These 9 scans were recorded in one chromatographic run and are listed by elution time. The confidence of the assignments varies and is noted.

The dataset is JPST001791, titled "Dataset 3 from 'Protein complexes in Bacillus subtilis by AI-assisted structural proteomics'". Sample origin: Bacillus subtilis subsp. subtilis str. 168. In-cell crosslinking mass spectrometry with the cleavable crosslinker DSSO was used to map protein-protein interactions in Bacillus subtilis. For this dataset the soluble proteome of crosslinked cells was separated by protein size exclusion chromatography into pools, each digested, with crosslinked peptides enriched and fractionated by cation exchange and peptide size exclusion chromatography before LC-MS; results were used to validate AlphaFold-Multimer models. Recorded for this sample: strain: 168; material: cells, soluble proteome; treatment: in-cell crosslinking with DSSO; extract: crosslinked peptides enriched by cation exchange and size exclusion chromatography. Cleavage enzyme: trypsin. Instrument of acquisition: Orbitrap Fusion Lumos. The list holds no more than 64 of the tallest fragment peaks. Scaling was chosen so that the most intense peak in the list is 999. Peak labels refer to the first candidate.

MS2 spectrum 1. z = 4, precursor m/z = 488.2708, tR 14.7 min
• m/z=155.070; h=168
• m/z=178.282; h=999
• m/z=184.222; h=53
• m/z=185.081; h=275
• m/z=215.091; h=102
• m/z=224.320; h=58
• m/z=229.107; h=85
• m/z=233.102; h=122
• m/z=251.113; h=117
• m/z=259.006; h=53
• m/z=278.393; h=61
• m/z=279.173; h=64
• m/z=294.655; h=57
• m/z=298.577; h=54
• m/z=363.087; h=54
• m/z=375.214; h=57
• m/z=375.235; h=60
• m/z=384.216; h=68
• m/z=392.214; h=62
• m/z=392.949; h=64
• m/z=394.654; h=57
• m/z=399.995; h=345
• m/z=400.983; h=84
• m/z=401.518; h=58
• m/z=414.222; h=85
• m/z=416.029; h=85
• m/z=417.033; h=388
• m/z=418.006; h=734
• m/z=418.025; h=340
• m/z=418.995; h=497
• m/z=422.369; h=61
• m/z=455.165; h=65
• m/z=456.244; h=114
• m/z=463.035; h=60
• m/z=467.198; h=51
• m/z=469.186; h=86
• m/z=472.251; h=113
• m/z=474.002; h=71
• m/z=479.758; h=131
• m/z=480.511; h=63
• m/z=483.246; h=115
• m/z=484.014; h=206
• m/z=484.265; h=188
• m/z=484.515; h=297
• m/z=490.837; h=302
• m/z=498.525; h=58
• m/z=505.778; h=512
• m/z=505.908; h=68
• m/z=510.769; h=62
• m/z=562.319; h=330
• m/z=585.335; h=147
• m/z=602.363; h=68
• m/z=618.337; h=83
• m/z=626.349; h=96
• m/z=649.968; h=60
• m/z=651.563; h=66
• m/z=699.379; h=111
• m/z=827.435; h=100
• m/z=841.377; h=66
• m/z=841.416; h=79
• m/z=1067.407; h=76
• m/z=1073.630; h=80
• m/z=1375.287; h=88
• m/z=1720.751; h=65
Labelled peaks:
375.214 → y9 3+
375.235 → y3
414.222 → b7 2+
456.244 → y7 2+
472.251 → b4
484.014 → precursor-NH3 4+
484.265 → precursor-NH3 4+ 13C
484.515 → precursor-NH3 4+ 13C2
505.778 → y8 2+
562.319 → y9 2+
585.335 → b5
626.349 → y10 2+
699.379 → b6
827.435 → b7
Call: LRDSLNQLVNRHESLR
How sure: strong, 90%
Observed mass: 1949.054 Da

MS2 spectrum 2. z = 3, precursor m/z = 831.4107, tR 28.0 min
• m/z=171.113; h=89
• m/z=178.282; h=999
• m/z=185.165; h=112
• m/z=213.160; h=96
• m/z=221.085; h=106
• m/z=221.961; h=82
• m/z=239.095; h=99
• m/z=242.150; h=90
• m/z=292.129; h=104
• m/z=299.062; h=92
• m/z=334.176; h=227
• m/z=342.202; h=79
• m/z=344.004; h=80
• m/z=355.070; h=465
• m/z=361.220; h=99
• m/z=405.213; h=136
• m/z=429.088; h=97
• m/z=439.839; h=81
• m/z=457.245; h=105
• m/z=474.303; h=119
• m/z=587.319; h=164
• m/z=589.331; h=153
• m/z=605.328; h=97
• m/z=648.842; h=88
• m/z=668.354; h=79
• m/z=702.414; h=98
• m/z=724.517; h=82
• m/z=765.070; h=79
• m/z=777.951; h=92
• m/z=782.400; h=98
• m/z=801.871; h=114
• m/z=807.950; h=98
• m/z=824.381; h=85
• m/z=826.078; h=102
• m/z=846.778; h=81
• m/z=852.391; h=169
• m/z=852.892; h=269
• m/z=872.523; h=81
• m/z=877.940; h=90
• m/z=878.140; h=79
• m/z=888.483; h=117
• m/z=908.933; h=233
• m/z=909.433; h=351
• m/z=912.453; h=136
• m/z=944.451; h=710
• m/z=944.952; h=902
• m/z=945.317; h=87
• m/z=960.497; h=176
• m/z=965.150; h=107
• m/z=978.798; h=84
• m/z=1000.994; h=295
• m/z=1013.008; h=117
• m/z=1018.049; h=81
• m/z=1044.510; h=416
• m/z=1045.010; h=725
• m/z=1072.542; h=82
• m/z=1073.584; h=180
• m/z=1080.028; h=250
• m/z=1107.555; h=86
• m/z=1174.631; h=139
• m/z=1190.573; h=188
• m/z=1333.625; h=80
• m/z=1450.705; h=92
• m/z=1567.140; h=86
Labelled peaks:
171.113 → b2
242.150 → internal GAI
292.129 → internal GYA
334.176 → b3
405.213 → b4
457.245 → y3
587.319 → b6-H2O
605.328 → b6
801.871 → y13 2+
852.391 → y14 2+
852.892 → y14 2+ 13C
908.933 → y15 2+
909.433 → y15 2+ 13C
912.453 → y16-CH4SO 2+
944.451 → y16 2+
944.952 → y16 2+ 13C
1000.994 → y17 2+
1044.510 → y18 2+
1045.010 → y18 2+ 13C
1072.542 → y9-CH4SO
1080.028 → y19 2+
Call: LGYASLALTDDHVM[+15.9949]YGAIQFYK
How sure: strong, 90%
Observed mass: 2491.210 Da

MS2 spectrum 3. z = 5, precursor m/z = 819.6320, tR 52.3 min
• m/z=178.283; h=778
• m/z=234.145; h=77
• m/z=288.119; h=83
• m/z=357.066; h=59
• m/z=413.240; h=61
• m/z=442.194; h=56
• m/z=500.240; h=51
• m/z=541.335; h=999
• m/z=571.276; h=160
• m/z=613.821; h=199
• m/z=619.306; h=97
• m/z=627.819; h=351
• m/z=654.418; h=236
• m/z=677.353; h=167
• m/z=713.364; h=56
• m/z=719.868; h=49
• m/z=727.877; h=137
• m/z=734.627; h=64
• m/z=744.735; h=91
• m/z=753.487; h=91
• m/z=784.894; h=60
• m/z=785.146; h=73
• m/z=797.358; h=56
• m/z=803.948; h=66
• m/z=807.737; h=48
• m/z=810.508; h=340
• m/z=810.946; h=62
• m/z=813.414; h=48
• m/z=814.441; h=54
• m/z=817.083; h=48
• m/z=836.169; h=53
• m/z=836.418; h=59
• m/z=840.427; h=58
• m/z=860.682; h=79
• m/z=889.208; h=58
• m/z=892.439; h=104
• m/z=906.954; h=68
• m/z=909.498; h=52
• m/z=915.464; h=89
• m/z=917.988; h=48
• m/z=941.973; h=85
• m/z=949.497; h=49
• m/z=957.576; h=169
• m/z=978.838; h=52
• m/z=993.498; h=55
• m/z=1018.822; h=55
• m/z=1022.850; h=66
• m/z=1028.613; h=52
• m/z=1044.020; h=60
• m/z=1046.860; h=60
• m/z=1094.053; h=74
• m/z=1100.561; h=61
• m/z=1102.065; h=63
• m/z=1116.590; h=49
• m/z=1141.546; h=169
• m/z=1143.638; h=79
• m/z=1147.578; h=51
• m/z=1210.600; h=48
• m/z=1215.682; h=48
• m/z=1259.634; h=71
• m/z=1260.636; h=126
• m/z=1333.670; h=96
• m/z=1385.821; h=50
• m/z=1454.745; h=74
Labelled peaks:
234.145 → y2
288.119 → internal TAD
541.335 → y5
619.306 → b11-H2O 2+
654.418 → y6
753.487 → y7
810.508 → y8
840.427 → b24 3+
957.576 → y9
1022.850 → b29 3+
1028.613 → y10
1143.638 → y11
1147.578 → b33 3+
1210.600 → b23 2+
1333.670 → b25 2+
Call: AAYPIHM[+15.9949]IDNIVTPSM[+15.9949]AGHPSAIVFLTADAFGVLPPISK
How sure: strong, 90%
Observed mass: 4093.124 Da

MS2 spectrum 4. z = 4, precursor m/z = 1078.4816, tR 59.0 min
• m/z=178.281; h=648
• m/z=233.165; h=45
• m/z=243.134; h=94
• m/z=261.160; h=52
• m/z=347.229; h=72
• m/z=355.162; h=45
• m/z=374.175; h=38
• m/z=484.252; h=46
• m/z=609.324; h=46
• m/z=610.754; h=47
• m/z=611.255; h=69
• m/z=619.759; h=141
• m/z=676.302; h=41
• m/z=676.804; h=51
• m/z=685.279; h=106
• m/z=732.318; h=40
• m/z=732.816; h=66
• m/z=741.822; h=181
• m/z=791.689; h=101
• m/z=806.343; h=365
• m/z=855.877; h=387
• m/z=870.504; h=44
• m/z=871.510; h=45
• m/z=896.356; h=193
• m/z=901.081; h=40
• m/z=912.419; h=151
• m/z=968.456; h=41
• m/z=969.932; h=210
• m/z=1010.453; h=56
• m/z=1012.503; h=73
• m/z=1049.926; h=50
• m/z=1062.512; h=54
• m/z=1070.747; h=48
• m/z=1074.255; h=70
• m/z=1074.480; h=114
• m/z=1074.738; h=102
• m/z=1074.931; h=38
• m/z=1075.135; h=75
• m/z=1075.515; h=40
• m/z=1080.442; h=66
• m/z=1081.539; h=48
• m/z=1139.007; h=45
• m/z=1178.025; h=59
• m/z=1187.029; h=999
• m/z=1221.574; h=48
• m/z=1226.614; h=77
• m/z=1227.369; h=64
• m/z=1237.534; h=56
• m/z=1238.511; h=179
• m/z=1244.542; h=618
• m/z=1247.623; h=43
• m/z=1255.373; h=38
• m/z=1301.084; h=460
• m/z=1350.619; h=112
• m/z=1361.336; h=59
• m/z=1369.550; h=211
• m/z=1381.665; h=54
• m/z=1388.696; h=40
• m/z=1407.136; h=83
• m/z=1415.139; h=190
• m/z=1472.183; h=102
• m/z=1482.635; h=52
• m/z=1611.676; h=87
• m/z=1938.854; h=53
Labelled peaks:
243.134 → internal LE
347.229 → y3
355.162 → internal PEQ
374.175 → internal MLE
609.324 → y5
610.754 → b12-H2O 2+
611.255 → b12-H2O 2+ 13C
619.759 → b12 2+
685.279 → b13 2+
732.816 → b14-H2O 2+
741.822 → b14 2+
791.689 → y20 3+
806.343 → b15 2+
855.877 → b16 2+
896.356 → b8
912.419 → b17 2+
968.456 → y8
969.932 → b18 2+
1080.442 → b10
1081.539 → y9
1178.025 → y20-H2O 2+
1187.029 → y20 2+
1238.511 → b12
1244.542 → y21 2+
1301.084 → y22 2+
1350.619 → y23 2+
1369.550 → b13
1381.665 → y11
1415.139 → y24 2+
1482.635 → b14
1611.676 → b15
1938.854 → b18
Call: MSSDFRGDPSSAMLEVLDPEQNSSFSDHYIEETFDLSK
How sure: strong, 90%
Observed mass: 4309.897 Da

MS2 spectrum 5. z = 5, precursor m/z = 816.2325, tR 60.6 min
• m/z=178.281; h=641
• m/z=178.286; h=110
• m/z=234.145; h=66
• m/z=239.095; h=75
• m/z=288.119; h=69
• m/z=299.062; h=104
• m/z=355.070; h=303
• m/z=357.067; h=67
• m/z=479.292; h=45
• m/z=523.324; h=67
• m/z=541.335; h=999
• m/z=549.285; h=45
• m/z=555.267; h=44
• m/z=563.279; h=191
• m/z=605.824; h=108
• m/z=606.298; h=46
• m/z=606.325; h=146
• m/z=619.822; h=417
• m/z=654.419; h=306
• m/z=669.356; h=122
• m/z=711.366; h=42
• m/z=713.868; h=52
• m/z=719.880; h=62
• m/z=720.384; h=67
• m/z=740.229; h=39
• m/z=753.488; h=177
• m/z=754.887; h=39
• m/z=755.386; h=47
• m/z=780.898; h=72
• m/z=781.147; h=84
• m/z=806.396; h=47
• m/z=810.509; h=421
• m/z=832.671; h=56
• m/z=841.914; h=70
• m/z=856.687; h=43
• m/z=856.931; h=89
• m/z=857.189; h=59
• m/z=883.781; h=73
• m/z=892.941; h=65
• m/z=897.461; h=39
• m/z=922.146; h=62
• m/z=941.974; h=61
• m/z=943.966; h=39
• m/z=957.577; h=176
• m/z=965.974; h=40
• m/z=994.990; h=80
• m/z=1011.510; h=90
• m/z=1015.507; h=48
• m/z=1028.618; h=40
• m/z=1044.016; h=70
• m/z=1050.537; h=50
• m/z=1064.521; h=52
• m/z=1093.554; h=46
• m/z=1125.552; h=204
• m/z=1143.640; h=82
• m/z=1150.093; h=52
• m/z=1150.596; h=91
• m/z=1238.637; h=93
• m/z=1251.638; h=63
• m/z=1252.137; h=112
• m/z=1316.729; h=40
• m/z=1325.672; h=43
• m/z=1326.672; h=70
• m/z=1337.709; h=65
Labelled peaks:
234.145 → y2
288.119 → internal TAD
479.292 → y9 2+
523.324 → y5-H2O
541.335 → y5
563.279 → b10 2+
619.822 → b11 2+
654.419 → y6
669.356 → b12 2+
719.880 → b13 2+
720.384 → b13 2+ 13C
753.488 → y7
810.509 → y8
883.781 → b25 3+
897.461 → b8
957.577 → y9
1011.510 → b9
1028.618 → y10
1125.552 → b10
1143.640 → y11
1238.637 → b11
1251.638 → b24 2+
1252.137 → b24 2+ 13C
1337.709 → b12
Call: AAYPIHMINNIVTPSM[+15.9949]AGHPSAIVFLTADAFGVLPPISK
How sure: strong, 90%
Observed mass: 4076.126 Da

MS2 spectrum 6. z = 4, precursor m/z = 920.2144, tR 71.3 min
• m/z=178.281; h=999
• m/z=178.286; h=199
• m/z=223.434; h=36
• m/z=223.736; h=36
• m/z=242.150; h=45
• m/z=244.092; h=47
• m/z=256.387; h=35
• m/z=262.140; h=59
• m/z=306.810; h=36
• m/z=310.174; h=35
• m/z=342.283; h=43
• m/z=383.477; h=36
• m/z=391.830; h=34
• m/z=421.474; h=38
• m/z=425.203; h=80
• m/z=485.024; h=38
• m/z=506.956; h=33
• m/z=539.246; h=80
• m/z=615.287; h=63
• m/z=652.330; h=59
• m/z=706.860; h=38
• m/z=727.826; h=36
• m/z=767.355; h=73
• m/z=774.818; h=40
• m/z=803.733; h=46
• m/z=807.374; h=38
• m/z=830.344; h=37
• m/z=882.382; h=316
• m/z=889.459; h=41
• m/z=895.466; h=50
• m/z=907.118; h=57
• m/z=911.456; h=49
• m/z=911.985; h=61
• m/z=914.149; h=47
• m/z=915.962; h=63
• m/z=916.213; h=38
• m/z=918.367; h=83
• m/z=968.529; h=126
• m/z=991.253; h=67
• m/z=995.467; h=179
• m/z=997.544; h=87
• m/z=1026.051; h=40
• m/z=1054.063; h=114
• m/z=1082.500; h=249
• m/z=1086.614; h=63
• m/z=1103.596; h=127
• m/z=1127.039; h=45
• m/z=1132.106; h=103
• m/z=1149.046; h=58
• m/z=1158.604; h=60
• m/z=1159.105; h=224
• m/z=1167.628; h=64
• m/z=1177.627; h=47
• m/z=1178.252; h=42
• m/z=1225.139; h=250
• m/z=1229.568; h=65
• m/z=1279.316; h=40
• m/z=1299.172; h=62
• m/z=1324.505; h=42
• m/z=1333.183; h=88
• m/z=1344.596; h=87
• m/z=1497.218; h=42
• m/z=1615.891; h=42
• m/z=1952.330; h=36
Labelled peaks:
242.150 → internal AIG
244.092 → internal NE
262.140 → y2
425.203 → y3
539.246 → y4
615.287 → y10 2+
652.330 → y5
727.826 → y13-H2O 2+
767.355 → y6
882.382 → y7
911.985 → b16 2+
915.962 → precursor-NH3 4+
916.213 → precursor-NH3 4+ 13C
968.529 → b17 2+
995.467 → y8
1054.063 → b20 2+
1082.500 → y9
1103.596 → b21 2+
1132.106 → b22 2+
1159.105 → b23-NH3 2+
1167.628 → b23 2+
1225.139 → b24 2+
1229.568 → y10
1333.183 → b26-H2O 2+
1344.596 → y11
Call: LADIFKNEEINTIIHAIGGGVGADFSIDDINYDK
How sure: strong, 90%
Observed mass: 3676.828 Da

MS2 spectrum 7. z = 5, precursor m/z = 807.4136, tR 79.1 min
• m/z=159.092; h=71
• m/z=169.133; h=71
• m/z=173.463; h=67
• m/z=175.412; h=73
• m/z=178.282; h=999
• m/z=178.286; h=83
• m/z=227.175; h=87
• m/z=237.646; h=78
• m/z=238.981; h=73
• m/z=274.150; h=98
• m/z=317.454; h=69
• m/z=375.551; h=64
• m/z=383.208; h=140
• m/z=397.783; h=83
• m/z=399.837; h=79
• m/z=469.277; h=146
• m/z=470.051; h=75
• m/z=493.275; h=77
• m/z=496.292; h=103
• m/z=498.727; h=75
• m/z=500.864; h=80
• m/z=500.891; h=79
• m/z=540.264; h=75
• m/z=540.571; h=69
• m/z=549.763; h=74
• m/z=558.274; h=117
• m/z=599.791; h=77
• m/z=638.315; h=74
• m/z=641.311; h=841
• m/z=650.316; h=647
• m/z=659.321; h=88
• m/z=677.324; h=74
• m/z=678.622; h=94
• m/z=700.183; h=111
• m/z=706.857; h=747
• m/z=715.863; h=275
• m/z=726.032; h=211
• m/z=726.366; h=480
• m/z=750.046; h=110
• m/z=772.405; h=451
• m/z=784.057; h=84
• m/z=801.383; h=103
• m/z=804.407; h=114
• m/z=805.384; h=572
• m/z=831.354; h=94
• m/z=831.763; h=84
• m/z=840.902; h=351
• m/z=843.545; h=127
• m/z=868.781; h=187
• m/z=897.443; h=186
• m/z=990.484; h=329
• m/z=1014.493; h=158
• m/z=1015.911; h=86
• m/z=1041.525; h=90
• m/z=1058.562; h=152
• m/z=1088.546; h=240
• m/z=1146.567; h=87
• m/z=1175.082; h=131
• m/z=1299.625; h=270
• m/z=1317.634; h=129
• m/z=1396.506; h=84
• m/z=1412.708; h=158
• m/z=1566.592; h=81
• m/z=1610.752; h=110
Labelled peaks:
159.092 → imm. W
383.208 → internal PVW
469.277 → b5
496.292 → internal PVWI
638.315 → b7-NH3
726.032 → y19 3+
726.366 → y19 3+ 13C
805.384 → y14 2+
840.902 → y15 2+
897.443 → y16 2+
990.484 → y17 2+
1014.493 → b10
1088.546 → y19 2+
1299.625 → b13-H2O
1317.634 → b13
1412.708 → b14-H2O
Call: LANGIADDMLTTTLLAATAPVWIAPAMNVHMYDHPAVK
How sure: weak, 60%
Observed mass: 4032.032 Da

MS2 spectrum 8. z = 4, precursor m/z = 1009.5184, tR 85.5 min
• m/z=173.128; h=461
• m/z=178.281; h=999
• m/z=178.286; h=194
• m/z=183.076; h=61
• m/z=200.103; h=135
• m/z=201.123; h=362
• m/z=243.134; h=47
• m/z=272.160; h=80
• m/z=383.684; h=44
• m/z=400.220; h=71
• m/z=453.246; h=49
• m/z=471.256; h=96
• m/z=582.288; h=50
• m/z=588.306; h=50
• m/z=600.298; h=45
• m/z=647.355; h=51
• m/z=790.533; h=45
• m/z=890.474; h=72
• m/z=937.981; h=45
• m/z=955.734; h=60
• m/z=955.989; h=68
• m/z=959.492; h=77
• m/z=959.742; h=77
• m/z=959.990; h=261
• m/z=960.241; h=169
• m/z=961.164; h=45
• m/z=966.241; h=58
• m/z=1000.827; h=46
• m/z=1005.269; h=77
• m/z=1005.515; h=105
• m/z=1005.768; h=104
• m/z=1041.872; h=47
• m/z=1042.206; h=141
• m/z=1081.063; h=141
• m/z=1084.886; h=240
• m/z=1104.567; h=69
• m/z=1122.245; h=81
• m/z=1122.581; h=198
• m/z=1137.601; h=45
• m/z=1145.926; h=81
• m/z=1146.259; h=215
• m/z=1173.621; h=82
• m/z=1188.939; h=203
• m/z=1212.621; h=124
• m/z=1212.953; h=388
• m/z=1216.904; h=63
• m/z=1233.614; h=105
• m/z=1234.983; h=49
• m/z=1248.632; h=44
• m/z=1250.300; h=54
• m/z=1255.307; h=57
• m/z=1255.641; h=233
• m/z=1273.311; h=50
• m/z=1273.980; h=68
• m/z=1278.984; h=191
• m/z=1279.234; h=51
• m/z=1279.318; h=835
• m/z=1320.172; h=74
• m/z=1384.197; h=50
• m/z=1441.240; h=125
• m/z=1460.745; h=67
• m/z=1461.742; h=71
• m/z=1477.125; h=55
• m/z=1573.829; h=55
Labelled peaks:
173.128 → a2
201.123 → b2
272.160 → b3
400.220 → b4
453.246 → b5-H2O
471.256 → b5
582.288 → b6-H2O
588.306 → internal PIDYV
600.298 → b6
647.355 → y5
890.474 → y7
937.981 → b17 2+
959.492 → y33 4+
959.742 → y33 4+ 13C
959.990 → y33 4+ 13C2
960.241 → y33 4+ 13C3
1005.269 → precursor-NH3 4+
1005.515 → precursor-NH3 4+ 13C
1005.768 → precursor-NH3 4+ 13C2
1081.063 → y18 2+
1104.567 → y9
1122.245 → y28 3+
1122.581 → y28 3+ 13C
1145.926 → y29 3+
1146.259 → y29 3+ 13C
1173.621 → y20 2+
1188.939 → y30 3+
1212.621 → y31 3+
1212.953 → y31 3+ 13C
1233.614 → y10
1255.307 → y32 3+
1255.641 → y32 3+ 13C
1278.984 → y33 3+
1279.318 → y33 3+ 13C
1384.197 → y23 2+
1460.745 → y12
1461.742 → y12 13C
1573.829 → y13
Call: TVAQAEALEEILEEYGKPIDYVINIEVDKDVLMER
How sure: strong, 90%
Observed mass: 4034.044 Da

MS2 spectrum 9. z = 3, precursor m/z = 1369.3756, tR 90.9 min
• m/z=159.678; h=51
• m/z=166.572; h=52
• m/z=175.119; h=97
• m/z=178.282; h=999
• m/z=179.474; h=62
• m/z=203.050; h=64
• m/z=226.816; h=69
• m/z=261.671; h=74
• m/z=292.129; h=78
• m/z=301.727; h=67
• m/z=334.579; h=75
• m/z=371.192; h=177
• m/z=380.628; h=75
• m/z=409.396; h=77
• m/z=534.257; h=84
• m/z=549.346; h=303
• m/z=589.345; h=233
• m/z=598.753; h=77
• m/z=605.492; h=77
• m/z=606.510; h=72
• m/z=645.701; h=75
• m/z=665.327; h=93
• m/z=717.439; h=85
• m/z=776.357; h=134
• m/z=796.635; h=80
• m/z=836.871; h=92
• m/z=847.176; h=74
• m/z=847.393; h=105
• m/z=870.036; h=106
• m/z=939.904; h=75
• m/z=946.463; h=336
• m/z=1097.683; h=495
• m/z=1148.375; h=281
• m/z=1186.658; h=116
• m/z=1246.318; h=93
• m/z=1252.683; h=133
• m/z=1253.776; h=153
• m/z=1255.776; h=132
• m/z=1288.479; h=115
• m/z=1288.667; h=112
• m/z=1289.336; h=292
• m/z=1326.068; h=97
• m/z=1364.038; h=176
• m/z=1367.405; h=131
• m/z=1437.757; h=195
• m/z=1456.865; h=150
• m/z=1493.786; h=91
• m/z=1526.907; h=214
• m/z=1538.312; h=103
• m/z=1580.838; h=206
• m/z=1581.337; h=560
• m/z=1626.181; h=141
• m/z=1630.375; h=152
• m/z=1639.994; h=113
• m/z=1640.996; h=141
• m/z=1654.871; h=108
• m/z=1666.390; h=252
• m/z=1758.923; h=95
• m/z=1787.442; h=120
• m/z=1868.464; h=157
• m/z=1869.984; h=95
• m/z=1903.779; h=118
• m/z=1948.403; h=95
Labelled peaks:
175.119 → y1
371.192 → b3
534.257 → b4
549.346 → y10 2+
589.345 → y5
717.439 → y6
776.357 → b7
847.393 → b8
870.036 → y17 2+
946.463 → b9
1097.683 → y10
1253.776 → y12
1288.667 → y36 3+
1526.907 → y15
1580.838 → y29 2+
1581.337 → y29 2+ 13C
1630.375 → y30 2+
1639.994 → y16
1640.996 → y16 13C
1868.464 → y35 2+
Call: LEQYGGQAVSSIEELMETC[+71.0371]DIVIATTGVPGLIKPAFVR
How sure: strong, 90%
Observed mass: 4105.105 Da